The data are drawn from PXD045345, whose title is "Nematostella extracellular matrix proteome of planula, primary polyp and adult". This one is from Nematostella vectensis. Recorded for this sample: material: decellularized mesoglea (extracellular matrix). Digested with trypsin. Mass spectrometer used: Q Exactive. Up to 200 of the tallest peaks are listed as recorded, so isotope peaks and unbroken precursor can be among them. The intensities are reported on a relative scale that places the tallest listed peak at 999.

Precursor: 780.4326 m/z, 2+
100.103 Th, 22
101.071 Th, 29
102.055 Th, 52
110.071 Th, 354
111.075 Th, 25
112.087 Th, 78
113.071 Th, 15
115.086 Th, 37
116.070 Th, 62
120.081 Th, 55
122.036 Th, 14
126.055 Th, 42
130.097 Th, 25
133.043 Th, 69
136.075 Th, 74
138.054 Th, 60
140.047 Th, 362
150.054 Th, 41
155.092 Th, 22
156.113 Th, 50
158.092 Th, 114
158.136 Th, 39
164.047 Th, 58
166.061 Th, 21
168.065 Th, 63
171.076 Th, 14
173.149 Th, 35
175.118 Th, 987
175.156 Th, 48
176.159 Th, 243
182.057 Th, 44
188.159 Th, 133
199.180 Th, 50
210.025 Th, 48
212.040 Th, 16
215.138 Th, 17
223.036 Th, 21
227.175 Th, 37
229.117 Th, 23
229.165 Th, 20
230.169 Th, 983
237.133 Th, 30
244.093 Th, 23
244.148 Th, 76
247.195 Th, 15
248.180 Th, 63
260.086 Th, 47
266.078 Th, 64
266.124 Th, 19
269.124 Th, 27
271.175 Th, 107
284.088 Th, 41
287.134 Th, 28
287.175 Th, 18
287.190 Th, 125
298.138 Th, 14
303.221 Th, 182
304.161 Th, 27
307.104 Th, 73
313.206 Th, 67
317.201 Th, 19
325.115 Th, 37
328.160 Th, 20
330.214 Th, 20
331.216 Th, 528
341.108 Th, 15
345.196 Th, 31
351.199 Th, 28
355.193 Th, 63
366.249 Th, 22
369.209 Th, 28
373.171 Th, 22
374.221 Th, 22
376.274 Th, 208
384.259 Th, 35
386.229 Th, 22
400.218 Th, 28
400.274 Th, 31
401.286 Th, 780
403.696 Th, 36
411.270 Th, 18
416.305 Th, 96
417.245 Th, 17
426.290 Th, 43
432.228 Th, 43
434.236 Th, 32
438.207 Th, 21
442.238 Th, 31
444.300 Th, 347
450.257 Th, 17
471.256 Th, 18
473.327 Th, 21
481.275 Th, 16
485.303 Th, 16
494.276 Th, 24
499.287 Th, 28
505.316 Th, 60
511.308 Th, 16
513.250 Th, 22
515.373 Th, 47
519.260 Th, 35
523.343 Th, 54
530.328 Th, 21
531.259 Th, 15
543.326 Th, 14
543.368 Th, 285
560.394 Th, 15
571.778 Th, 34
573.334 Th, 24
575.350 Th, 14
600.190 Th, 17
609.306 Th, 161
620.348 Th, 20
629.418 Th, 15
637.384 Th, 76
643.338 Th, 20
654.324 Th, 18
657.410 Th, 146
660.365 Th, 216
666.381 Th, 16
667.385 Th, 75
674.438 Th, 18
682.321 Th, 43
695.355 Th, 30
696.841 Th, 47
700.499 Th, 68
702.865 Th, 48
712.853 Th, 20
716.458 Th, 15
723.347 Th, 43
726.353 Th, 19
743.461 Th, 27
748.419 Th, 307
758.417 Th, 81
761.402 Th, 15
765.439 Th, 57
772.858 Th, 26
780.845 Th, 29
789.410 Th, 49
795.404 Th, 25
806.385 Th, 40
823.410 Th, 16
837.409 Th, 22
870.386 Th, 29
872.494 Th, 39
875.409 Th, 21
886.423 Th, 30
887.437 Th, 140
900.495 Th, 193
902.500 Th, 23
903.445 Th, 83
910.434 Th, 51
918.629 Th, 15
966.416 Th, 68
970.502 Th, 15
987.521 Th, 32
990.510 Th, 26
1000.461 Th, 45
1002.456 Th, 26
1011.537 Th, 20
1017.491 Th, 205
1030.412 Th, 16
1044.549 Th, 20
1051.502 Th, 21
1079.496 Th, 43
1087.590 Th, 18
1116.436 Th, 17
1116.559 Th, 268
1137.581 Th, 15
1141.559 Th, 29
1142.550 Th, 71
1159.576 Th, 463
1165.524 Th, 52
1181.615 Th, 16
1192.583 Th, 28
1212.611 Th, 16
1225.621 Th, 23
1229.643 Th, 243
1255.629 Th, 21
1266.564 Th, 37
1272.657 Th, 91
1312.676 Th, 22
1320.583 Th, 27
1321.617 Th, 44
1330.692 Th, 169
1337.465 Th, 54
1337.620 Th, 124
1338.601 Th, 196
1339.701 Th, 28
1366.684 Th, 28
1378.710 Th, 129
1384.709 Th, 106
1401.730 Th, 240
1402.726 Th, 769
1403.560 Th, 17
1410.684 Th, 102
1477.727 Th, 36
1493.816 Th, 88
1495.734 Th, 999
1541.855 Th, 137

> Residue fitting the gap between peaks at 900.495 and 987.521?
That is a gap of 87.026, so it matches serine (S) (residue mass 87.032).

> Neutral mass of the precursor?
Subtract 1.00728 from the m/z and multiply the result by 2: 1558.851 Da.

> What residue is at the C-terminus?
Arginine, symbol R.

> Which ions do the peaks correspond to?
175.118: y(1); 401.286: y(3); 573.334: y(5); 660.365: y(6); 789.410: y(7); 903.445: y(8); 1017.491: y(9); 1116.559: y(10); 1229.643: y(11); 331.216: b(1); 444.300: b(2); 543.368: b(3); 657.410: b(4); 900.495: b(6); 987.521: b(7); 1044.549: b(8); 1159.576: b(9); 1272.657: b(10); 158.092: y(1)-NH3; 271.175: y(2)-NH3; 384.259: y(3)-NH3; 499.287: y(4)-NH3; 643.338: y(6)-NH3; 886.423: y(8)-NH3; 1000.461: y(9)-NH3; 1212.611: y(11)-NH3; 426.290: b(2)-H2O; 970.502: b(7)-NH3; 1141.559: b(9)-H2O; 1142.550: b(9)-NH3; 1255.629: b(10)-NH3; 303.221: a(1); 416.305: a(2); 515.373: a(3); 629.418: a(4); 872.494: a(6); 260.086: internal SGD; 328.160: internal VNN; 373.171: internal SGDL; 102.055: imm(E); 112.087: imm(R-NH3); 230.169: whole tag

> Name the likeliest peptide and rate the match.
{"(tmt)-TIVNNESGDLLR": "99%"}

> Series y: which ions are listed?
y1, y3, y5, y6, y7, y8, y9, y10 and y11.